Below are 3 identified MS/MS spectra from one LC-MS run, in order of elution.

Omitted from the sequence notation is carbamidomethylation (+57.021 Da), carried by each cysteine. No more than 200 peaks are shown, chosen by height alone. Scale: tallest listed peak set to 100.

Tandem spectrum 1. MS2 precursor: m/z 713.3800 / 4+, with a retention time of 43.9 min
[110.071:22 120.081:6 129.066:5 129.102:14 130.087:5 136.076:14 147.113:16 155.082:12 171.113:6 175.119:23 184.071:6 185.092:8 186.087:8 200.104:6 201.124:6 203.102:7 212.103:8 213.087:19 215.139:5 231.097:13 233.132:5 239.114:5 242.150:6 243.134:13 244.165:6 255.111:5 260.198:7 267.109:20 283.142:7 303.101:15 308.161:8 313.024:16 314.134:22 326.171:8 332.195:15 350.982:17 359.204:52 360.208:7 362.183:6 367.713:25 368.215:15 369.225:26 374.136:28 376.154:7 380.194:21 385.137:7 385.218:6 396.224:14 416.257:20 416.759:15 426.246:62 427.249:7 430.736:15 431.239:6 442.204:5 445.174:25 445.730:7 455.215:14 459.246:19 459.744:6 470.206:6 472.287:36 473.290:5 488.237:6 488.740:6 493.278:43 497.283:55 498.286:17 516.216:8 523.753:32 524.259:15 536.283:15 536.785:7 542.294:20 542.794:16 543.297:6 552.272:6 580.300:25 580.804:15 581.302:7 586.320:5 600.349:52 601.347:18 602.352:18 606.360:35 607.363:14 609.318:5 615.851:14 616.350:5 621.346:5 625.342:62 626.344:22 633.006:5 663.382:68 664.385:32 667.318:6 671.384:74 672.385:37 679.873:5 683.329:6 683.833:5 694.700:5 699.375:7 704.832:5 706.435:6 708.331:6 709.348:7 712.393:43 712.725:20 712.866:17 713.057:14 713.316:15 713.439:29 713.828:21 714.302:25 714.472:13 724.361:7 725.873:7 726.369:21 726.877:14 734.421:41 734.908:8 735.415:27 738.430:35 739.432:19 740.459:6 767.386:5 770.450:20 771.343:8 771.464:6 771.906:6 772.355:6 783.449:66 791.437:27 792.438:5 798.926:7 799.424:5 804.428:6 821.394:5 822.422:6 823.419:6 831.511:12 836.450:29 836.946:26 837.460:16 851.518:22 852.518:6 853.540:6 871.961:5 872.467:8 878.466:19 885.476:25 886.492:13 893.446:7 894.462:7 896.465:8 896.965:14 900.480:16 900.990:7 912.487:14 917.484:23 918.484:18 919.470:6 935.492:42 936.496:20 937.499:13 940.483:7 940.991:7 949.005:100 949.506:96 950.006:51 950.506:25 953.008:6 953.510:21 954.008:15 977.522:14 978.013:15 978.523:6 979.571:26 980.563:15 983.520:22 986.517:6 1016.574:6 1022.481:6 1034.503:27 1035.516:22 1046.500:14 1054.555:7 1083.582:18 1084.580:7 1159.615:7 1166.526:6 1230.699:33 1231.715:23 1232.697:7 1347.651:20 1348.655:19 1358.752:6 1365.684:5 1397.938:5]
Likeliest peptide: HELLLGAGSGPGAGQQQATPGALLQAGPPR with an M+1 precursor
Probability correct: 85%
Lower-ranked matches: anything else, probability 15%
Elemental formula: C123H201N39O39
Explained intensity: 46%
Bond coverage: 18 of 29
Protein match: U5 small nuclear ribonucleoprotein 40 kDa protein (SNRNP40, Q96DI7)
Observed mass: 2849.491 Da (M+1 peak)
Order not fixed by the main ion series: H1-E2, P11-G14, Q15-P20, G21-A22
Peak labels: y_20-H2O 2+ (949.005) | y_20-H2O 2+ iso1 (949.506) | b_6 (663.382) | y_4 (426.246) | y_6 (625.342) | y_5 (497.283) | y_20-H2O 2+ iso2 (950.006) | b_4 (493.278) | b_10 (935.492) | b_7 (734.421) | y_7 (738.430) | b_5 (606.360) | y_13-H2O (1230.699) | b_6 iso1 (664.385) | y_17-H2O 2+ (836.450) | b_8 (791.437) | y_17-H2O 2+ iso1 (836.946) | y_3 (369.225) | y_10 (979.571) | b_7 2+ (367.713) | p 3+ (950.506) | y_1 (175.119) | b_10-H2O (917.484) | y_6 iso1 (626.344) | y_8 (851.518) | imm H (110.071) | b_3 (380.194) | b_10 iso1 (936.496) | b_2 (267.109) | b_10-H2O 2+ (459.246) | y_7 iso1 (739.432) | b_9 (878.466) | b_10-H2O iso1 (918.484) | y_5 iso1 (498.286) | y_19-H2O 2+ (900.480) | b_6 2+ (332.195) | b_9-H2O 2+ (430.736) | b_12-H2O 2+ (536.283) | b_7 2+ iso1 (368.215) | y_13-H2O 2+ (615.851) | b_8 2+ (396.224) | y_21-H2O 2+ (977.522) | b_5 iso1 (607.363) | int. EL (243.134) | b_10 iso2 (937.499) | int. GP (155.082) | int. GPG (212.103) | y_18-NH3 2+ (872.467) | int. GQ (186.087) | y_4 iso1 (427.249) | int. GPGA (283.142) | b_12-H2O 2+ iso1 (536.785) | b_10-H2O 2+ iso1 (459.744) | b_9-H2O 2+ iso1 (431.239) | y_14-H2O (1358.752) | y_21 2+ (986.517) | y_8 iso1 (852.518) | b_3-H2O (362.183) | int. LG (171.113) | int. QA (200.104) | int. LQ (242.150) | a_2 (239.114) | int. GA (129.066) | y_18-H2O 2+ (871.961) | y_13-H2O 2+ iso1 (616.350) | int. EL-CO (215.139) | b_8 iso1 (792.438) | int. GQQQ (442.204) | b_14 2+ (609.318)

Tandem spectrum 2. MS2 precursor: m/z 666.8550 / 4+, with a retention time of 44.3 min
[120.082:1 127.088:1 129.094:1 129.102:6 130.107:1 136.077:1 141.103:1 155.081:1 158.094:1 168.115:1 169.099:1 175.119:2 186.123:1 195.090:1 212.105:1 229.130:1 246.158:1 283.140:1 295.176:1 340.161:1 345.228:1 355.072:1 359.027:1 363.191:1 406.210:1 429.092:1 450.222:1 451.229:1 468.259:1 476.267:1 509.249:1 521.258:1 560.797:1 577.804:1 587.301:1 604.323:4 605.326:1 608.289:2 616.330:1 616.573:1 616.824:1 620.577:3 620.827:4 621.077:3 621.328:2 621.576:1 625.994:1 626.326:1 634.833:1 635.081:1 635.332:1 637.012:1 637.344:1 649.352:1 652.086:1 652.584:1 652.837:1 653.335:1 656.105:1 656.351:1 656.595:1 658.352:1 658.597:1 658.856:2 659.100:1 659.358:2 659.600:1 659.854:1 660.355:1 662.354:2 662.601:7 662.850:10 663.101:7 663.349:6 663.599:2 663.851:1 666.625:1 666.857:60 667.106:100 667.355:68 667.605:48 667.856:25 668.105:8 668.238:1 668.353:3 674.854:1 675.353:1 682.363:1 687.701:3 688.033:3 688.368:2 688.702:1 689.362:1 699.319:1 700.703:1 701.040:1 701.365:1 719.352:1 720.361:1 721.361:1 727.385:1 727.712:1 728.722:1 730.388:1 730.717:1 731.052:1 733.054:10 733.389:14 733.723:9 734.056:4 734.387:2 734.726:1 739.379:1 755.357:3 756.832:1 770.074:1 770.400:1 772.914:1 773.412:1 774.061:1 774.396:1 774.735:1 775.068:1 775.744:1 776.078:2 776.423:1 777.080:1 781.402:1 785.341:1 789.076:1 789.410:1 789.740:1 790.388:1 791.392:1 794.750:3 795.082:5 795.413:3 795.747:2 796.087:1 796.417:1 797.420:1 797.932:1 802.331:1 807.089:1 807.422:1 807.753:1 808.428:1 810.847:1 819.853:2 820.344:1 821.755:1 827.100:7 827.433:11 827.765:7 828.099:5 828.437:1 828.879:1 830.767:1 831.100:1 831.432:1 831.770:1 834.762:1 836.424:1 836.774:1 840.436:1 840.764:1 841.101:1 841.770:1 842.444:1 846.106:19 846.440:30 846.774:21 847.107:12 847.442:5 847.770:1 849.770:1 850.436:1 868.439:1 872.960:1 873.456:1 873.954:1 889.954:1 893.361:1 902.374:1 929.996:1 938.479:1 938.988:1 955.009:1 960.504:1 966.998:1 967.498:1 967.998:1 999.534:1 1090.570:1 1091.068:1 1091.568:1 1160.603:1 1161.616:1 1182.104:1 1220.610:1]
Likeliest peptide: KGPGQPSSPQRLDRLSGLADQMVAR
Probability correct: 99%
Elemental formula: C111H190N38O36S
Mass error: -0.6 ppm
Explained intensity: 84%
Bond coverage: 19 of 24
Protein match: CD2 antigen cytoplasmic tail-binding protein 2 (CD2BP2, O95400)
Observed mass: 2663.391 Da
Order not fixed by the main ion series: Q10-R11, L12-D13, L15-S16, G17-L18
Peak labels: p 4+ iso1 (667.106) | p 4+ iso2 (667.355) | p 4+ (666.857) | p 4+ iso3 (667.605) | y_24 3+ iso1 (846.440) | y_24 3+ iso2 (846.774) | y_24 3+ (846.106) | y_20 3+ iso1 (733.389) | y_24 3+ iso3 (847.107) | y_23 3+ iso1 (827.433) | p-NH3 4+ iso1 (662.850) | y_20 3+ (733.054) | y_20 3+ iso2 (733.723) | p-NH3 4+ (662.601) | p-NH3 4+ iso2 (663.101) | y_23 3+ (827.100) | y_23 3+ iso2 (827.765) | p-NH3 4+ iso3 (663.349) | y_22 3+ iso1 (795.082) | y_23 3+ iso3 (828.099) | y_5 (604.323) | y_23 4+ iso1 (620.827) | y_20 3+ iso3 (734.056) | y_22 3+ (794.750) | b_20 3+ iso1 (688.033) | y_22 3+ iso2 (795.413) | y_23 4+ (620.577) | y_23 4+ iso2 (621.077) | b_20 3+ (687.701) | y_23 4+ iso3 (621.328) | y_12 2+ (658.856) | y_1 (175.119) | y_12 2+ iso1 (659.358) | y_21 3+ iso1 (776.078) | p-H2O 4+ (662.354) | y_22 3+ iso3 (795.747) | b_20 3+ iso2 (688.368) | int. PGQ (283.140) | y_20-NH3 2+ iso1 (1091.068) | y_5 iso1 (605.326) | b_22 3+ iso1 (774.396) | y_21 3+ (775.744) | b_21 3+ iso1 (730.717) | int. GPGQ (340.161) | y_2-NH3 (229.130) | y_6 (719.352) | b_17-NH3 2+ (872.960) | y_20-NH3 2+ (1090.570) | b_2 (186.123) | b_5-NH3 (451.229) | b_22 3+ (774.061) | y_12 2+ iso2 (659.854) | b_17-NH3 2+ iso1 (873.456) | int. GP (155.081) | b_24 3+ iso1 (831.100) | int. GP-CO (127.088) | y_7 (790.388) | b_22 3+ iso2 (774.735) | b_21 3+ (730.388) | y_4 (476.267) | b_23 3+ iso1 (807.422) | b_24 3+ iso2 (831.432) | b_20 3+ iso3 (688.702) | b_13 2+ (674.854) | b_24 3+ (830.767) | b_19 3+ (649.352) | y_19 3+ (700.703) | b_22 3+ iso3 (775.068) | b_23 3+ (807.089) | y_14 2+ iso1 (773.412) | y_5-NH3 (587.301) | b_21 3+ iso2 (731.052) | b_23 3+ iso2 (807.753) | b_2-H2O (168.115) | y_11 (1160.603) | y_3 (345.228) | y_20-NH3 2+ iso2 (1091.568) | b_2-NH3 (169.099) | y_14 2+ (772.914) | b_24 3+ iso3 (831.770) | y_12 2+ iso3 (660.355) | y_11 iso1 (1161.616) | y_2 (246.158) | y_1-NH3 (158.094) | y_17-NH3 2+ (955.009) | b_13 2+ iso1 (675.353) | b_5 (468.259) | y_7 iso1 (791.392) | a_9 (808.428) | y_19 3+ iso1 (701.040) | b_17-NH3 2+ iso2 (873.954) | y_24 4+ (634.833) | int. GPG (212.105) | y_6 iso1 (720.361) | b_11 2+ (560.797) | b_8 (739.379) | int. PSSPQR (653.335) | y_9 (960.504) | y_15-NH3 2+ (842.444) | b_9 (836.424)

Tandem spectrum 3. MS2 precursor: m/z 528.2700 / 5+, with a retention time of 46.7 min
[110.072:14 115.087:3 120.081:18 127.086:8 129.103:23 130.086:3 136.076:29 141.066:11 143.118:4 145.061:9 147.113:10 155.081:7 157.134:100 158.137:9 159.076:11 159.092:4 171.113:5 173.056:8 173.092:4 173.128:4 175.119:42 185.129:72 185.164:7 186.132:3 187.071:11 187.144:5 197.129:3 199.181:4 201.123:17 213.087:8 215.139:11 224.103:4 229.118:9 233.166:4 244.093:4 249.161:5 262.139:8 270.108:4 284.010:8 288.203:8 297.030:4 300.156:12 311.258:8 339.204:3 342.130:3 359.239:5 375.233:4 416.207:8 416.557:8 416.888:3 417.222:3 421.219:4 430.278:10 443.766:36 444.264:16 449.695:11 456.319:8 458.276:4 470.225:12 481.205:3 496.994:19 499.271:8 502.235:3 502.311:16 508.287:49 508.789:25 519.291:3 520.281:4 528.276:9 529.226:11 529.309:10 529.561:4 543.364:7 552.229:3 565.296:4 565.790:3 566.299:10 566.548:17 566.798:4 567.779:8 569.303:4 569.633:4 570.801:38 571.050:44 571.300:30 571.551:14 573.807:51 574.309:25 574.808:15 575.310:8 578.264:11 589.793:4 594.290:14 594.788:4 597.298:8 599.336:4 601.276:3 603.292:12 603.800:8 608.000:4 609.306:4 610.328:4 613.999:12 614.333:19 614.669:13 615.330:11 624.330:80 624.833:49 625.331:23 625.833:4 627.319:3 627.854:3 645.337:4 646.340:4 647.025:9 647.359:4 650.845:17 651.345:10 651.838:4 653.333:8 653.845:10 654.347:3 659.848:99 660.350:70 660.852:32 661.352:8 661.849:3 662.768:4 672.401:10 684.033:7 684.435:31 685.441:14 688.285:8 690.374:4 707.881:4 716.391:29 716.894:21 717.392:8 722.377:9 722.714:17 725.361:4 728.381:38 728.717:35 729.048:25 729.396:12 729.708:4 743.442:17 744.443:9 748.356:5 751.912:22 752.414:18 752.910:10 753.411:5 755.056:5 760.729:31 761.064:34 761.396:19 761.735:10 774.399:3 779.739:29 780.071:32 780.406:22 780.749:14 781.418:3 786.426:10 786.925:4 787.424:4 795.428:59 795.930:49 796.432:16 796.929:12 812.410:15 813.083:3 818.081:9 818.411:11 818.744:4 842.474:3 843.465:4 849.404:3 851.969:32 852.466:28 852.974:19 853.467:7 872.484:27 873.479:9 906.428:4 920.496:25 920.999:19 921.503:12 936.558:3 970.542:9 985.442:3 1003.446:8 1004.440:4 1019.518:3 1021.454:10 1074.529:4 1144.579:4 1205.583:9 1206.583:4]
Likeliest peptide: LADGPDEVHLSAIATMELRDQAKR with an M+1 precursor
Probability correct: 90%
Elemental formula: C111H186N34O38S
Explained intensity: 63%
Bond coverage: 16 of 23
Protein match: Acyl-CoA dehydrogenase family member 11 (ACAD11, Q709F0)
Observed mass: 2636.314 Da (M+1 peak)
Order not fixed by the main ion series: L1-A2, D6-E7, I13-A14, L18-D20, Q21-K23
Peak labels: a_2 (157.134) | p 4+ (659.848) | y_10 2+ (624.330) | b_2 (185.129) | y_14 2+ (795.428) | y_9 2+ (573.807) | y_10 2+ iso1 (624.833) | y_14 2+ iso1 (795.930) | y_8 2+ (508.287) | y_1 (175.119) | y_19 3+ (728.381) | y_7 2+ (443.766) | y_19 3+ iso1 (728.717) | y_20 3+ iso1 (761.064) | y_21 3+ iso1 (780.071) | y_15 2+ (851.969) | y_20 3+ (760.729) | y_12 2+ (716.391) | y_21 3+ (779.739) | y_15 2+ iso1 (852.466) | y_16 2+ (920.496) | y_8 2+ iso1 (508.789) | y_9 2+ iso1 (574.309) | y_19 3+ iso2 (729.048) | y_10 2+ iso2 (625.331) | y_21 3+ iso2 (780.406) | y_13 2+ (751.912) | y_12 2+ iso1 (716.894) | y_20 3+ iso2 (761.396) | y_15 2+ iso2 (852.974) | y_16 3+ iso1 (614.333) | y_16 2+ iso1 (920.999) | y_13 2+ iso1 (752.414) | int. LS (201.123) | y_11-H2O 2+ (650.845) | y_7 2+ iso1 (444.264) | y_14 2+ iso2 (796.432) | y_4 (502.311) | y_9 2+ iso2 (574.808) | b_12-H2O 2+ (594.290) | imm H (110.072) | y_16 3+ iso2 (614.669) | b_12 2+ (603.292) | y_16 2+ iso2 (921.503) | y_16 3+ (613.999) | y_14 2+ iso3 (796.929) | b_3 (300.156) | int. AD (187.071) | int. SA (159.076) | int. SA-H2O (141.066) | y_22 3+ iso1 (818.411) | y_11-H2O 2+ iso1 (651.345) | y_14-H2O 2+ (786.426) | y_20 3+ iso3 (761.735) | y_13 2+ iso2 (752.910) | int. DG-CO (145.061) | y_17 3+ (647.025) | int. EV (229.118) | y_22 3+ (818.081) | a_2 iso1 (158.137) | b_12 (1205.583) | y_12 2+ iso2 (717.392) | y_9 2+ iso3 (575.310) | int. PD (213.087) | y_10 3+ (416.557) | int. GP-CO (127.086) | b_11 2+ (567.779) | int. DG (173.056) | int. GP (155.081) | y_13 2+ iso3 (753.411) | int. DGP (270.108) | b_12-H2O 2+ iso1 (594.788) | y_10 2+ iso3 (625.833) | y_12-NH3 2+ (707.881) | y_14-H2O 2+ iso2 (787.424) | y_14-H2O 2+ iso1 (786.925) | y_17 3+ iso1 (647.359) | y_22 3+ iso2 (818.744) | int. LS-CO (173.128) | int. DQ (244.093) | y_9-NH3 2+ (565.296) | int. AT (173.092) | b_12 iso1 (1206.583) | y_10 3+ iso1 (416.888) | b_2 iso1 (186.132) | int. PDE (342.130) | y_10 3+ iso2 (417.222) | int. DEVH (481.205)

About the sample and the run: The biological source of the sample is Homo sapiens. Proteins were cut into peptides with trypsin. Fragmentation used: HCD.